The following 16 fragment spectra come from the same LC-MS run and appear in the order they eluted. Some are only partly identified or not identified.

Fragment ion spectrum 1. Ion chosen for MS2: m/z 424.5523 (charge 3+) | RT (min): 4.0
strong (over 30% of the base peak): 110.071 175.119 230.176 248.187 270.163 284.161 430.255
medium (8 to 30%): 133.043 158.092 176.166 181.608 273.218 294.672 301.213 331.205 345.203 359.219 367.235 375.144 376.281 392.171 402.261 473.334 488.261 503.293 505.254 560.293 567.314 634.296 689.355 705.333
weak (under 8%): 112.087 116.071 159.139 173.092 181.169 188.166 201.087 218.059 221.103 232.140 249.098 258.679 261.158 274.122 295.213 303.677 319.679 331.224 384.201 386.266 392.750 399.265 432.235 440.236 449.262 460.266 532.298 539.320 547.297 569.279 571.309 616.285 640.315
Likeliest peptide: [TMT6plex]-AEHAEIC[Carbamidomethyl]GR
Confidence: 0.99
Other candidates: none close
Matched intensity: 55%; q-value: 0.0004; Protein: Isoleucine--tRNA ligase (ileS, Q8XA49)
Peak annotations: y1 +R (175.12), y2 +G (232.14), y3 +C[Carbamidomethyl] (392.17), y4 +I (505.25), y5 +E (634.30), y6 +A (705.33), b1 +[TMT6plex]-A (301.21), b2 +E (430.26), b3 +H (567.31), b3++ (284.16), b4++ +A (319.68), b5++ +E (384.20), y1-NH3 (158.09), y3-NH3 (375.14), y5-H2O (616.29), a2 (402.26), a3 (539.32), int. AE-CO (173.09), int. AE (201.09), int. C[Carbamidomethyl]G (218.06), int. IC[Carbamidomethyl] (274.12), immonium H (110.07), immonium R-NH3 (112.09), immonium C(cam) (133.04)

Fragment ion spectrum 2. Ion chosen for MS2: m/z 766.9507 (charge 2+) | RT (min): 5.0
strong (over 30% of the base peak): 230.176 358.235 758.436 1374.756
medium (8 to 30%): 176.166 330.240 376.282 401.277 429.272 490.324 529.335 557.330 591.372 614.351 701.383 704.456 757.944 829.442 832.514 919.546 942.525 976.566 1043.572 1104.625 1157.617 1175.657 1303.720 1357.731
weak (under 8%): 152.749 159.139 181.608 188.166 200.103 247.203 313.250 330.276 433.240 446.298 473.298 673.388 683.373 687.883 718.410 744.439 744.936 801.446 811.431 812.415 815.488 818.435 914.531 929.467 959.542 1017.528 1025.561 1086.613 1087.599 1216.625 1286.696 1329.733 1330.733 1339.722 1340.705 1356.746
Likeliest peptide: [TMT6plex]-QAQGSQLTNK[TMT6plex]
Confidence: 0.99
Other candidates: none close
Matched intensity: 60%; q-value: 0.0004; Protein: Serine hydroxymethyltransferase (glyA, Q8XA55)
Peak annotations: y1 +K[TMT6plex] (376.28), y2 +N (490.32), y3 +T (591.37), y4 +L (704.46), y5 +Q (832.51), y6 +S (919.55), y7 +G (976.57), y8 +Q (1104.63), y9 +A (1175.66), b1 +[TMT6plex]-Q (358.24), b2 +A (429.27), b3 +Q (557.33), b4 +G (614.35), b5 +S (701.38), b6 +Q (829.44), b7 +L (942.53), b8 +T (1043.57), b9 +N (1157.62), y2-NH3 (473.30), y5-NH3 (815.49), y7-NH3 (959.54), y8-H2O (1086.61), y8-NH3 (1087.60), b5-H2O (683.37), b6-H2O (811.43), b6-NH3 (812.42), b8-H2O (1025.56), a1 (330.24), a2 (401.28), a3 (529.34), a5 (673.39), a6 (801.45), a7 (914.53), precursor-H2O++ (757.94), precursor-NH3++ (758.44), int. AQ (200.10)

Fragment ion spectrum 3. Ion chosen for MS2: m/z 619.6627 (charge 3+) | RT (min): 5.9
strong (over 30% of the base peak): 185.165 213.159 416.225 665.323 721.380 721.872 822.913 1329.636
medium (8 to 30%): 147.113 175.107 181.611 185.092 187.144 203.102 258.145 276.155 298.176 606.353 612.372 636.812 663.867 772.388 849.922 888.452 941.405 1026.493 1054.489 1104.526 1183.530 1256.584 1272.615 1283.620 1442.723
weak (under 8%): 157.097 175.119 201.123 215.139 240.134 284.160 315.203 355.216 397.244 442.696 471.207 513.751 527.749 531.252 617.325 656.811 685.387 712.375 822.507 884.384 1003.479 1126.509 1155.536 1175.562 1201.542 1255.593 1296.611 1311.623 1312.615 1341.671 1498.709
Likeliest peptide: [TMT6plex]-SGVRPLVASDDDPSGR
Confidence: 0.65
Other candidates: none of these - 0.35
Peak annotations: y1 +R (175.12), y4 +PSG (416.23), y5 +D (531.25), b4++ (315.20), b10++ (606.35), b11++ +D (663.87), b12++ +D (721.38), b4-NH3 (612.37), b5-NH3++ (355.22), b6-NH3 (822.51), b12-H2O++ (712.38), int. VAS-H2O (240.13), int. VAS (258.15)

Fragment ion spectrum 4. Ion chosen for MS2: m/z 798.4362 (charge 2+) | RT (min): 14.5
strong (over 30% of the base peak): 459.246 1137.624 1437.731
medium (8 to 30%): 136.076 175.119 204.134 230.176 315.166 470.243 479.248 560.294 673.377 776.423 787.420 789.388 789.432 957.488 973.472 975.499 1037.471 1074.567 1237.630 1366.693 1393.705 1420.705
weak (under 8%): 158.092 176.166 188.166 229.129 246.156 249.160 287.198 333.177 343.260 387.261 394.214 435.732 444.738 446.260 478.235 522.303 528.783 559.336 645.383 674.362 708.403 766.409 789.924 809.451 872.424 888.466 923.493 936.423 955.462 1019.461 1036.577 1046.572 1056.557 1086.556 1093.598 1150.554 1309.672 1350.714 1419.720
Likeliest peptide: [TMT6plex]-GGDTLNTSVYIAR
Confidence: 0.99
Other candidates: none close
Matched intensity: 42%; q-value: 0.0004; Protein: 2-dehydro-3-deoxygluconokinase (kdgK, P37647)
Peak annotations: y1 +R (175.12), y2 +A (246.16), y4 +YI (522.30), y6 +SV (708.40), y7 +T (809.45), y8 +N (923.49), y9 +L (1036.58), y10 +T (1137.62), y12 +GD (1309.67), b3 +[TMT6plex]-GGD (459.25), b4 +T (560.29), b5 +L (673.38), b6 +N (787.42), b7 +T (888.47), b8 +S (975.50), b9 +V (1074.57), b10 +Y (1237.63), b11 +I (1350.71), y1-NH3 (158.09), y2-NH3 (229.13), b8-H2O (957.49), b9-H2O (1056.56), a9 (1046.57), precursor-H2O++ (789.43), precursor-NH3++ (789.92), immonium Y (136.08)

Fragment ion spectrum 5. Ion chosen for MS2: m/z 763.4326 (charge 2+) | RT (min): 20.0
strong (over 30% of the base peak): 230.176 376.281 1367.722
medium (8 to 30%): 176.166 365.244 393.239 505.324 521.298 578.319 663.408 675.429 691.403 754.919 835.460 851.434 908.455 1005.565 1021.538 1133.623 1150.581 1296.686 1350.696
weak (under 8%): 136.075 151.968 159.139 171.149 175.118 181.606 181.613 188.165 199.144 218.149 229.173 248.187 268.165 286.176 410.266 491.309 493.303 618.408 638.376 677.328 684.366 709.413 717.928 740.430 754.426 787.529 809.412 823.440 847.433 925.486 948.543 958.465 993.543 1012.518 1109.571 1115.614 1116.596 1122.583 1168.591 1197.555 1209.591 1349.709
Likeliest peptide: [TMT6plex]-YQGLC[Carbamidomethyl]GLEK[TMT6plex]
Confidence: 0.99
Other candidates: none close
Matched intensity: 50%; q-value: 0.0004; Protein: Anaerobic glycerol-3-phosphate dehydrogenase subunit A (glpA, P0A9C1)
Peak annotations: y1 +K[TMT6plex] (376.28), y2 +E (505.32), y3 +L (618.41), y4 +G (675.43), y5 +C[Carbamidomethyl] (835.46), y6 +L (948.54), y7 +G (1005.57), y8 +Q (1133.62), b1 +[TMT6plex]-Y (393.24), b2 +Q (521.30), b3 +G (578.32), b4 +L (691.40), b5 +C[Carbamidomethyl] (851.43), b6 +G (908.46), b7 +L (1021.54), b8 +E (1150.58), y8-H2O (1115.61), y8-NH3 (1116.60), a1 (365.24), a2 (493.30), a4 (663.41), a5 (823.44), a7 (993.54), a8 (1122.58), precursor-H2O++ (754.43), precursor-NH3++ (754.92), immonium Y (136.08)

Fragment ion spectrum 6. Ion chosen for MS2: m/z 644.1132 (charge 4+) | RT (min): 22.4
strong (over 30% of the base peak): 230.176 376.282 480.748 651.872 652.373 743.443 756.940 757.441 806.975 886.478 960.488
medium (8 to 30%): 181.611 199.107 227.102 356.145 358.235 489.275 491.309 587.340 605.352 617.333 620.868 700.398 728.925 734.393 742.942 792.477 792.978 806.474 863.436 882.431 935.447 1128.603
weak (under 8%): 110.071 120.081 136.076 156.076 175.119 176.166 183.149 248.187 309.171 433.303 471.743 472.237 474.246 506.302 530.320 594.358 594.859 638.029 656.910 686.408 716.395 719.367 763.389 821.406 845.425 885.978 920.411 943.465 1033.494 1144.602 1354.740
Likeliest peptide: [TMT6plex]-QMQVGGK[TMT6plex]DPLVPEENDK[TMT6plex] as its M+2 isotope
Confidence: 0.99
Other candidates: none close
Matched intensity: 66%; Protein: DNA-directed RNA polymerase subunit omega (rpoZ, P0A802)
Peak annotations: y1 +K[TMT6plex] (376.28), y2 +D (491.31), y3 +N (605.35), y4 +E (734.39), y5 +E (863.44), y6 +P (960.49), y6++ (480.75), y14+++ (652.37), b1 +[TMT6plex]-Q (358.24), b2 +M (489.28), b3 +Q (617.33), b4 +V (716.40), b7++ +GGK[TMT6plex] (594.36), b8++ +D (651.87), b9++ +P (700.40), b10++ +L (756.94), b11++ +V (806.47), y3-H2O (587.34), y5-H2O (845.43), y6-NH3 (943.47), y6-H2O++ (471.74), y6-NH3++ (472.24), int. PE-CO (199.11), int. PE (227.10), int. GK[TMT6plex]D (530.32), b7++ iso1 (594.86), b10++ iso1 (757.44), b11++ iso1 (806.98)

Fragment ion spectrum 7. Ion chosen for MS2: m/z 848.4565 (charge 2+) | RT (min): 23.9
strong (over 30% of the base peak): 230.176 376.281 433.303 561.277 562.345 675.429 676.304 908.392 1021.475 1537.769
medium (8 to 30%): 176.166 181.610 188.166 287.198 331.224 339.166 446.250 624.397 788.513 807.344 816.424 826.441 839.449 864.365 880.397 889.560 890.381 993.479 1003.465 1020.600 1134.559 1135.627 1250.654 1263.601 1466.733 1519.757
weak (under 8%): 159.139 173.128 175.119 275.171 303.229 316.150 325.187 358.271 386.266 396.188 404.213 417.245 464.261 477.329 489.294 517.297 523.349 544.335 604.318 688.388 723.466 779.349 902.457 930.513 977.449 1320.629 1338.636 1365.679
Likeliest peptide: [TMT6plex]-TDDDMTIIEGK[TMT6plex]
Confidence: 0.99
Other candidates: none close
Matched intensity: 60%; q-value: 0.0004; Protein: UPF0337 protein YjbJ (yjbJ, P68207)
Peak annotations: y1 +K[TMT6plex] (376.28), y2 +G (433.30), y3 +E (562.35), y4 +I (675.43), y5 +I (788.51), y6 +T (889.56), y7 +M (1020.60), y8 +D (1135.63), y9 +D (1250.65), y10 +D (1365.68), b1 +[TMT6plex]-T (331.22), b2 +D (446.25), b3 +D (561.28), b4 +D (676.30), b5 +M (807.34), b6 +T (908.39), b7 +I (1021.48), b8 +I (1134.56), b9 +E (1263.60), b10 +G (1320.63), y3-H2O (544.34), b6-H2O (890.38), b7-H2O (1003.47), a1 (303.23), a5 (779.35), a6 (880.40), a7 (993.48), precursor-H2O++ (839.45)

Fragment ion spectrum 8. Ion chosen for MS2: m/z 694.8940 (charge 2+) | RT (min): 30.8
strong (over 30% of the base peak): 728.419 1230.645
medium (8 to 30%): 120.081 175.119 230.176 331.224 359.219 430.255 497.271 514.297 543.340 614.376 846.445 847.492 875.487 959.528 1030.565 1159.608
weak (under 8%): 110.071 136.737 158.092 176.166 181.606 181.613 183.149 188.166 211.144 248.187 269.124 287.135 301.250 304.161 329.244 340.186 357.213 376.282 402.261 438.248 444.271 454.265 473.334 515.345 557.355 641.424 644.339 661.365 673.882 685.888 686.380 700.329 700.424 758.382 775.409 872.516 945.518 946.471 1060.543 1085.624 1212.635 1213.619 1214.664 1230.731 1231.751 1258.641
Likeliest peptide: [TMT6plex]-EALANFPIER
Confidence: 0.99
Other candidates: none close
Matched intensity: 55%; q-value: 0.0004; Protein: Fumarate reductase iron-sulfur subunit (frdB, P0AC49)
Peak annotations: y1 +R (175.12), y2 +E (304.16), y4 +PI (514.30), y5 +F (661.37), y6 +N (775.41), y7 +A (846.45), y8 +L (959.53), y9 +A (1030.57), b1 +[TMT6plex]-E (359.22), b2 +A (430.26), b3 +L (543.34), b4 +A (614.38), b5 +N (728.42), b6 +F (875.49), b8 +PI (1085.62), b9 +E (1214.66), y1-NH3 (158.09), y2-NH3 (287.14), y4-NH3 (497.27), y5-NH3 (644.34), y6-NH3 (758.38), a1 (331.22), a2 (402.26), a3 (515.35), a5 (700.42), a6 (847.49), precursor-H2O++ (685.89), precursor-NH3++ (686.38), int. PI-CO (183.15), int. PI (211.14), int. PIE (340.19), immonium F (120.08)

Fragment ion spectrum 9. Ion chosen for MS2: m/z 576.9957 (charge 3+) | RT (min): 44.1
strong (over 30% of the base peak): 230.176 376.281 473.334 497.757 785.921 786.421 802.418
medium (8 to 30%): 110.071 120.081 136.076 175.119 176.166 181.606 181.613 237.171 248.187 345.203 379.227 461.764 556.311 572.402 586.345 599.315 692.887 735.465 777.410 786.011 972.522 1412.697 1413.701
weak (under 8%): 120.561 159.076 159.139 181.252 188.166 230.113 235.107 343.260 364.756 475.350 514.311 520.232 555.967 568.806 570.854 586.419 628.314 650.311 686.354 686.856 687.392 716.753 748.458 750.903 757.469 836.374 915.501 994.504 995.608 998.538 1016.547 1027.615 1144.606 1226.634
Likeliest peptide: [TMT6plex]-DLQSIADYPVK[TMT6plex] and a sodium ion in place of a proton (+21.982 Da), position not fixed by the fragments
Confidence: 0.40
Other candidates: none of these - 0.60
Peak annotations: y1 +K[TMT6plex] (376.28), y2 +V (475.35), y3 +P (572.40), y4 +Y (735.47), y10++ (692.89), b1 +[TMT6plex]-D (345.20), b3 +LQ (586.35), b7 (994.50), immonium Y (136.08)

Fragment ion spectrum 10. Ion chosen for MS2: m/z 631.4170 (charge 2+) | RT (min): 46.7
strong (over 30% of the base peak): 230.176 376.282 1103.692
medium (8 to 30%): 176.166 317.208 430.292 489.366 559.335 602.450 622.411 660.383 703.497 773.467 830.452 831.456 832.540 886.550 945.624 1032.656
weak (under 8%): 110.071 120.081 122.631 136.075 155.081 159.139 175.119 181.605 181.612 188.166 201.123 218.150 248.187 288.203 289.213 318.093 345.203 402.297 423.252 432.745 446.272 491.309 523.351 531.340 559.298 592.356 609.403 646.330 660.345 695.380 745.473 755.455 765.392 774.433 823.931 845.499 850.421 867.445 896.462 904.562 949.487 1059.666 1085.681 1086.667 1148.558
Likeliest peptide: [TMT6plex]-SIETLLK[TMT6plex]
Confidence: 0.99
Other candidates: none close
Matched intensity: 41%; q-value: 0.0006; Protein: 4-diphosphocytidyl-2-C-methyl-D-erythritol kinase (ispE, P62616)
Peak annotations: y1 +K[TMT6plex] (376.28), y2 +L (489.37), y3 +L (602.45), y4 +T (703.50), y5 +E (832.54), y6 +I (945.62), b1 +[TMT6plex]-S (317.21), b2 +I (430.29), b3 +E (559.34), b4 +T (660.38), b5 +L (773.47), b6 +L (886.55), b5-H2O (755.46), a1 (289.21), a2 (402.30), a3 (531.34), a5 (745.47), precursor-H2O++ (622.41)

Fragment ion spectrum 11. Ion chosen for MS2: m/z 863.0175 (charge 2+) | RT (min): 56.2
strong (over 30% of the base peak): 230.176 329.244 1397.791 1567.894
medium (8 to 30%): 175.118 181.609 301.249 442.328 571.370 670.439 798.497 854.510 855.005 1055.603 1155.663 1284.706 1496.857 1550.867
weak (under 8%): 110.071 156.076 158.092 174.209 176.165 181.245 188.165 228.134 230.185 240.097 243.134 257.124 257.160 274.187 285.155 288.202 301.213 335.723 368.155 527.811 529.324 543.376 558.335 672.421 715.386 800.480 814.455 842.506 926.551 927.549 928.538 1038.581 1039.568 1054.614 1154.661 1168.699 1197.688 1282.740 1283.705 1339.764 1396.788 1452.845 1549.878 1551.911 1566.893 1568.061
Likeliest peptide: [TMT6plex]-VLEVQQQLGGGIVR
Confidence: 0.99
Other candidates: none close
Matched intensity: 38%; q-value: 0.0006; Protein: ATP synthase subunit beta (atpD, P0ABB6)
Peak annotations: y1 +R (175.12), y2 +V (274.19), y6 (558.34), y9 +QQL (927.55), y10 +Q (1055.60), y11 +V (1154.66), y12 +E (1283.71), y13 +L (1396.79), b1 +[TMT6plex]-V (329.24), b2 +L (442.33), b3 +E (571.37), b4 +V (670.44), b5 +Q (798.50), b6 +Q (926.55), b7 +Q (1054.61), y1-NH3 (158.09), y2-NH3 (257.16), y10-NH3 (1038.58), a1 (301.25), a3 (543.38), precursor-NH3++ (854.51), int. LGG (228.13), int. LGGG (285.16), precursor-NH3++ iso1 (855.01)

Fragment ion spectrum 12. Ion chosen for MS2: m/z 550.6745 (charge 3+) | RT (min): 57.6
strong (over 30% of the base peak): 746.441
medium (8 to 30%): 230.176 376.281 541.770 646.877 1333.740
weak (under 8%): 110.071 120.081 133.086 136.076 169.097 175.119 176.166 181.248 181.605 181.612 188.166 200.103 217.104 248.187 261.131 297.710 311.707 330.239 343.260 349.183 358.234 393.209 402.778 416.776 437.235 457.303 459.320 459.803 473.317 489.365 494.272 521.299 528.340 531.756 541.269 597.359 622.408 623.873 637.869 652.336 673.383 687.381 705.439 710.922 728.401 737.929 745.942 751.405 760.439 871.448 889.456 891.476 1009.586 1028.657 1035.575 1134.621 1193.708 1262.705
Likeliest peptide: no peptide assigned

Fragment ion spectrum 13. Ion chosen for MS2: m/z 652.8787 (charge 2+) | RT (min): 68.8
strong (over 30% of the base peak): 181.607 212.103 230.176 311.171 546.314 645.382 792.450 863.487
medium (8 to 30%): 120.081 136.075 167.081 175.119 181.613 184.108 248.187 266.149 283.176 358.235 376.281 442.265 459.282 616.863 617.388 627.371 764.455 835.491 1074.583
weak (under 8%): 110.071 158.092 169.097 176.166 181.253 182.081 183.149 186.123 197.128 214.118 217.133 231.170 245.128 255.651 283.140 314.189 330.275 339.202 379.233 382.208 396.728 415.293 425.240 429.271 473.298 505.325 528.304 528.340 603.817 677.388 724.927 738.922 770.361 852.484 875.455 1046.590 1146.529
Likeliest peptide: [TMT6plex]-QTSVFAPNVL
Confidence: 0.99
Other candidates: none close
Matched intensity: 63%; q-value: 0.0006; Protein: Maltose operon periplasmic protein (malM, P03841)
Peak annotations: y2 +VL (231.17), y4 +PN (442.27), b1 +[TMT6plex]-Q (358.24), b2 +T (459.28), b3 +S (546.31), b4 +V (645.38), b5 +F (792.45), b6 +A (863.49), b8 +PN (1074.58), y4-NH3 (425.24), b3-H2O (528.30), b4-H2O (627.37), a4 (617.39), a5 (764.46), a6 (835.49), a8 (1046.59), int. AP (169.10), int. PN-CO (184.11), int. NV-CO (186.12), int. PN (212.10), int. NV (214.12), int. APN (283.14), int. PNV (311.17), int. APNV (382.21), immonium F (120.08)

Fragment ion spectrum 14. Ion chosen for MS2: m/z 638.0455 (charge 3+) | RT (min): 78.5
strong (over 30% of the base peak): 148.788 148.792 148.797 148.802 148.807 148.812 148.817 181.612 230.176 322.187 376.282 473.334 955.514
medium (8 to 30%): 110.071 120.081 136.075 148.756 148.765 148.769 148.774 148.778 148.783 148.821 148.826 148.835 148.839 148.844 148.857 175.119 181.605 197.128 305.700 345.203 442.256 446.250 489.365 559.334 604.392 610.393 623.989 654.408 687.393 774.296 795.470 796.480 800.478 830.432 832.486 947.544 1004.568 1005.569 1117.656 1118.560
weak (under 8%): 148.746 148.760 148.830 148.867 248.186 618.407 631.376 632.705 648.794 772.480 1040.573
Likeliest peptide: [TMT6plex]-DTLAGIFGIGQHPK[TMT6plex]
Confidence: 0.99
Other candidates: none close
Matched intensity: 26%; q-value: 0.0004; Protein: Glycine--tRNA ligase beta subunit (glyS, P67031)
Peak annotations: y1 +K[TMT6plex] (376.28), y2 +P (473.33), y3 +H (610.39), y3++ (305.70), y5 +GQ (795.47), b1 +[TMT6plex]-D (345.20), b2 +T (446.25), b3 +L (559.33), b5 +AG (687.39), b6 +I (800.48), b7 +F (947.54), b8 +G (1004.57), b9 +I (1117.66), a6 (772.48), immonium H (110.07), immonium F (120.08), y5 iso1 (796.48)

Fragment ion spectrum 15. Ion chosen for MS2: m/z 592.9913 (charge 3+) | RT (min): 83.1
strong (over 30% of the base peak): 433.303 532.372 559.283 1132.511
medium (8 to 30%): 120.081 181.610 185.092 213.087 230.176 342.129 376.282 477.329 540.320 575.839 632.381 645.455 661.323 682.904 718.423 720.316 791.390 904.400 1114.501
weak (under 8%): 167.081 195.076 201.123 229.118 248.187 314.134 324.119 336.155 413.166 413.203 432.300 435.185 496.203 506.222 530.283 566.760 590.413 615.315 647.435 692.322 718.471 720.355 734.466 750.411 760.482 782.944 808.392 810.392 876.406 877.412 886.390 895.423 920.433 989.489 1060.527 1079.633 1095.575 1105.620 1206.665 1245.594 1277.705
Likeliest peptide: no peptide assigned

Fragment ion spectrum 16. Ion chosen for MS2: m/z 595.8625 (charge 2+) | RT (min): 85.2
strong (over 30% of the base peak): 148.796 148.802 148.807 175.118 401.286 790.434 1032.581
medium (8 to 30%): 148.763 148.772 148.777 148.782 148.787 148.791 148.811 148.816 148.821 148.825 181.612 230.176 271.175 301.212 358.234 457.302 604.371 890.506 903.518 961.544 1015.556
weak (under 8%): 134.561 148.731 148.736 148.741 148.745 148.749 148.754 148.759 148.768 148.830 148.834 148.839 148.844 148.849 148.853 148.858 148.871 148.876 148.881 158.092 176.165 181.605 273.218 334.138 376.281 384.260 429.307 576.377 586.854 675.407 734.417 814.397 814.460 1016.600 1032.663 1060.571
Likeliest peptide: [TMT6plex]-AGVFADLLR
Confidence: 0.99
Other candidates: none close
Matched intensity: 34%; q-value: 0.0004; Protein: Bifunctional aspartokinase/homoserine dehydrogenase 1 (thrA, P00561)
Peak annotations: y1 +R (175.12), y3 +LL (401.29), y6 +FAD (734.42), y8 +GV (890.51), b1 +[TMT6plex]-A (301.21), b2 +G (358.23), b3 +V (457.30), b4 +F (604.37), b5 +A (675.41), b6 +D (790.43), b7 +L (903.52), b8 +L (1016.60), y1-NH3 (158.09), y2-NH3 (271.18), y3-NH3 (384.26), a1 (273.22), a3 (429.31), a4 (576.38), precursor-H2O++ (586.85)

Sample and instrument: Sample: Escherichia coli. The study tests how a high-abundance recombinant protein (BSA) interferes with quantification of E. coli host cell proteins in TMT-multiplexed carrier-proteome experiments. It compares MS2 and MS3 (SPS with real-time search) acquisition methods and introduces an interference detection channel to flag co-isolation and co-fragmentation. Digestion: trypsin. Fragmentation by HCD; spectra measured on Orbitrap Fusion.